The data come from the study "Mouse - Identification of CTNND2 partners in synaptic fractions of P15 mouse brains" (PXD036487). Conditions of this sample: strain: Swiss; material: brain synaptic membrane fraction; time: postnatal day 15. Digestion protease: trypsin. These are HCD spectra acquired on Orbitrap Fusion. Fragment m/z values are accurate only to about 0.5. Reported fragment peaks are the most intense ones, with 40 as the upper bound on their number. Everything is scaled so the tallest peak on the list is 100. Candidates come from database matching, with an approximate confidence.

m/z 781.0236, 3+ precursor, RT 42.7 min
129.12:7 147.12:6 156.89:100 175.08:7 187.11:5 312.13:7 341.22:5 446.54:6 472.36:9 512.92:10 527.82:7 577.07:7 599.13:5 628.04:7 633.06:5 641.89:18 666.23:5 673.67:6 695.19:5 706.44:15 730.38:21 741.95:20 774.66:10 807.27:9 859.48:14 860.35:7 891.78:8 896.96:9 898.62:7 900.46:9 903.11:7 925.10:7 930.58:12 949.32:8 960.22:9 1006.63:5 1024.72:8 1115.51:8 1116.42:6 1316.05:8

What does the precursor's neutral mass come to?
The value is 2340.049 Da, the product of (m/z − 1.00728) and 3.

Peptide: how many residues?
Number of residues: 21.

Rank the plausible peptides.
HRLEDEEDEEEAEGGGLASLR
Confidence in the match: confident
Close rivals: nothing close

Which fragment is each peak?
y1+ = 175.08 | y7+ = 673.67 | y8+ = 730.38 | y9+ = 859.48 | y10+ = 930.58 | y19++ = 1024.72 | b8++ = 512.92 | b10++ = 641.89 | b11++ = 706.44 | b12++ = 741.95 | b16++ = 891.78 | y1-H2O+ = 156.89 | y9+ M+1 = 860.35

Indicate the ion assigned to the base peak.
You are looking at y1-H2O+ at m/z 156.89, which corresponds to the last residue (R), charge 1+ after loss of water.